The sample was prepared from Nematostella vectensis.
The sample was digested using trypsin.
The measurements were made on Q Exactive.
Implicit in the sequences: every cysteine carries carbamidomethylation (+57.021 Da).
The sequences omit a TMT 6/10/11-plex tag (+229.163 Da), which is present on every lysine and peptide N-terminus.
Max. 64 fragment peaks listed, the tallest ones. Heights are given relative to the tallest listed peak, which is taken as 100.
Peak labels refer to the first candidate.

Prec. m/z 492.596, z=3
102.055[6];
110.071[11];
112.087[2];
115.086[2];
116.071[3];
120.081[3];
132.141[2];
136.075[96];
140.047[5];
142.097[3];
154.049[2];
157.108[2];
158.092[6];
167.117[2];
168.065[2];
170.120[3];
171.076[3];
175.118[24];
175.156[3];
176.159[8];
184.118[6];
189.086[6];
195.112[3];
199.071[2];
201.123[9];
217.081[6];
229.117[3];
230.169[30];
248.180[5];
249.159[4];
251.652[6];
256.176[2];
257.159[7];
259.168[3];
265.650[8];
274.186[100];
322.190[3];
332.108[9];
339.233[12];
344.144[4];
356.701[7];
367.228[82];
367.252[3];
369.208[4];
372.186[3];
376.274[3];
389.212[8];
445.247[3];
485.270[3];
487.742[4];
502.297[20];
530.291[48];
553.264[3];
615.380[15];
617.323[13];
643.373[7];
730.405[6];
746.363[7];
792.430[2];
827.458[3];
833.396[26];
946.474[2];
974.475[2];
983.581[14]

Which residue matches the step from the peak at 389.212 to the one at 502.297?
Taking the difference yields 113.085, in agreement with leucine or isoleucine (L/I), residue mass 113.084.

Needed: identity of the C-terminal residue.
It is arginine (R).

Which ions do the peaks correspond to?
175.118 [y1], 274.186 [y2], 389.212 [y3], 195.112 [y3++], 502.297 [y4], 251.652 [y4++], 617.323 [y5], 746.363 [y6], 833.396 [y7], 946.474 [y8], 367.228 [b1], 184.118 [b1++], 530.291 [b2], 265.650 [b2++], 643.373 [b3], 322.190 [b3++], 730.405 [b4], 974.475 [b6], 487.742 [b6++], 157.108 [y1-H2O], 158.092 [y1-NH3], 256.176 [y2-H2O], 257.159 [y2-NH3], 372.186 [y3-NH3], 485.270 [y4-NH3], 356.701 [b4-H2O++], 339.233 [a1], 615.380 [a3], 189.086 [SE-CO internal], 199.071 [SE-H2O internal], 201.123 [LS internal], 217.081 [SE internal], 229.117 [DL internal], 332.108 [SED internal], 344.144 [DLD internal], 102.055 [Imm-E], 110.071 [Imm-H], 112.087 [Imm-R-NH3], 136.075 [Imm-Y], 230.169 [whole tag]

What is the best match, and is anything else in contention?
HYLSEDLDVR
Confidence in the match: confident

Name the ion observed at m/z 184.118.
The peak at m/z 184.118 is assigned to b1++, which represents the first residue (H), charge 2+.

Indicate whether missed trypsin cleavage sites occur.
No missed cleavages.

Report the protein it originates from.
Glycerol-3-phosphate dehydrogenase (NEMVEDRAFT_v1g246617, A7SPN7), residues 338 to 347.